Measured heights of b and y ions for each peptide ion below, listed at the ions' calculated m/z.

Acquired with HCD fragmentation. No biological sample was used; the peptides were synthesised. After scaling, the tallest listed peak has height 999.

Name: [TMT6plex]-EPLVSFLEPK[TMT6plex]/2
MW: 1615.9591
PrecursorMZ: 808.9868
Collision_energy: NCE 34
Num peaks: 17
359.2128 749 b1+
376.2757 60 y1+
456.2656 40 b2+
473.3285 999 y2+
569.3496 140 b3+
602.3711 140 y3+
629.8840 50 y9++
668.4180 190 b4+
715.4551 90 y4+
755.4501 90 b5+
862.5236 60 y5+
902.5185 60 b6+
949.5556 150 y6+
1015.6025 70 b7+
1048.6240 40 y7+
1144.6451 140 b8+
1258.7609 120 y9+

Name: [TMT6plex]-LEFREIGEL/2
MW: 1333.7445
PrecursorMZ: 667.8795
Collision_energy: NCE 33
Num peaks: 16
132.1019 90 y1+
261.1445 30 y2+
318.1660 70 y3+
343.2543 979 b1+
388.2368 210 b4++
431.2500 20 y4+
452.7581 260 b5++
472.2969 420 b2+
509.3002 150 b6++
537.8109 150 b7++
602.3322 999 b8++
619.3653 80 b3+
716.3937 30 y6+
863.4622 250 y7+
1074.6145 20 b7+
1203.6571 20 b8+

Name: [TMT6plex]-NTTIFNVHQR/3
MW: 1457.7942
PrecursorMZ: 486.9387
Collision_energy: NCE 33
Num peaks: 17
175.1190 300 y1+
220.6219 180 y3++
270.1561 100 y4++
303.1775 290 y2+
327.1775 70 y5++
344.2131 110 b1+
400.7117 140 y6++
440.2365 599 y3+
445.2608 260 b2+
539.3049 340 y4+
546.3085 999 b3+
653.3478 629 y5+
659.3926 809 b4+
800.4162 500 y6+
806.4610 190 b5+
913.5002 70 y7+
920.5039 170 b6+

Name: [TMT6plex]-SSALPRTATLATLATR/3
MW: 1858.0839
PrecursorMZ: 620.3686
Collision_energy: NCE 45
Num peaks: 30
175.1190 769 y1+
276.1666 70 y2+
317.2022 130 b1+
347.2037 90 y3+
404.2343 340 b2+
421.2583 90 b6++
460.2878 100 y4+
471.7821 20 b7++
475.2714 999 b3+
507.3007 40 b8++
557.8245 230 b9++
561.3355 150 y5+
588.3555 899 b4+
632.3726 240 y6+
636.3751 140 y12++
649.8851 310 b11++
685.4082 30 b5+
700.4089 200 b12++
728.4357 20 y14++
745.4567 170 y7+
756.9510 60 b13++
771.9517 30 y15++
792.4695 20 b14++
842.9934 50 b15++
846.5043 190 y8+
917.5414 190 y9+
1018.5891 200 y10+
1114.6418 50 b9+
1271.7430 20 y12+
1399.8107 30 b12+

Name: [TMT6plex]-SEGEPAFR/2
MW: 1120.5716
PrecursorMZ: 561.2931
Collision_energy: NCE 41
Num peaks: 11
175.1190 460 y1+
317.2022 100 b1+
322.1874 50 y2+
446.2448 160 b2+
490.2773 659 y4+
503.2663 200 b3+
632.3089 999 b4+
676.3413 230 y6+
729.3616 200 b5+
800.3987 310 b6+
805.3839 100 y7+